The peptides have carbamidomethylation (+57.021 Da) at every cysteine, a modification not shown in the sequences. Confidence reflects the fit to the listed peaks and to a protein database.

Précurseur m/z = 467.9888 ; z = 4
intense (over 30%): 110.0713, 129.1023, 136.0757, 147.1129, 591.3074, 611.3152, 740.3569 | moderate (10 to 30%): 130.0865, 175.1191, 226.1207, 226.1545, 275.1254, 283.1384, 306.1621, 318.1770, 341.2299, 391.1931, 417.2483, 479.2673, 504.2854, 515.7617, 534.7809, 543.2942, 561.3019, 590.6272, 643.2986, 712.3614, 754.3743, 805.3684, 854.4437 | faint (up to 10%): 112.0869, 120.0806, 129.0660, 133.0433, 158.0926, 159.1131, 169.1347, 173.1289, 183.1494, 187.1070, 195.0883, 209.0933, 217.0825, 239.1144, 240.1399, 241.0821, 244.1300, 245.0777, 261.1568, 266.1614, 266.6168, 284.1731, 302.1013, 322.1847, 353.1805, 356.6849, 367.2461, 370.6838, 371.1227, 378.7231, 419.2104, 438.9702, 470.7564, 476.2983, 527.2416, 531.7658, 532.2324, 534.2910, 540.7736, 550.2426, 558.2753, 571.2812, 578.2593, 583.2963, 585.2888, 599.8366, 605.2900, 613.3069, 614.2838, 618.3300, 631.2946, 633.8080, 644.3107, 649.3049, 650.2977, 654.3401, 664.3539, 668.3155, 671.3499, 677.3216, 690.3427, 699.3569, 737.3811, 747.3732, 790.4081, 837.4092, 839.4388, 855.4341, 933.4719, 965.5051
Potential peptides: {"VPLREDEPKDEGSVGNK": "99%"}
Modified residues: none
Chemical formula: C78H129N23O30
Calculated monoisotopic mass: 1867.9276 Da
Intensity explained: 40%
Bonds covered: 12 of 16
Taxon: Homo sapiens
Order not fixed by the main ion series: L3-E7
Fragment matches:
| m/z | ion |
|---|---|
| 112.09 | R-NH3 immonium |
| 129.10 | y1-H2O |
| 130.09 | y1-NH3 |
| 147.11 | y1 |
| 169.13 | a2 |
| 244.13 | y2-NH3 |
| 261.16 | y2 |
| 302.10 | internal DEG |
| 318.18 | y3 |
| 367.25 | internal PLR |
| 417.25 | y4 |
| 504.29 | y5 |
| 515.76 | y10(2+) |
| 543.29 | y6-H2O |
| 558.28 | y15(3+) |
| 561.30 | y6 |
| 571.28 | y11-H2O(2+) |
| 590.63 | y16(3+) |
| 611.32 | internal PLRED |
| 690.34 | y7 |
| 740.36 | internal PLREDE |
| 805.37 | y8 |
| 839.44 | b7 |
| 933.47 | y9 |
Apparently also in the isolation window: HHTSSVYSISER (3+), giving y1 175.12, b2 275.13, y3 391.19, y5 591.31, b6 649.30, y6 754.37

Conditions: Source organism: Homo sapiens. Experimental condition: strain: U2OS; material: cells; genotype: TMEM55B wild type-GFP expression (adenovirus); treatment: sodium arsenite; dose: 300 µM; time: 2 h; extract: GFP pull-down, gel band, chymotrypsin digest. For these measurements the instrument was Orbitrap Fusion Lumos and fragmentation was done by HCD.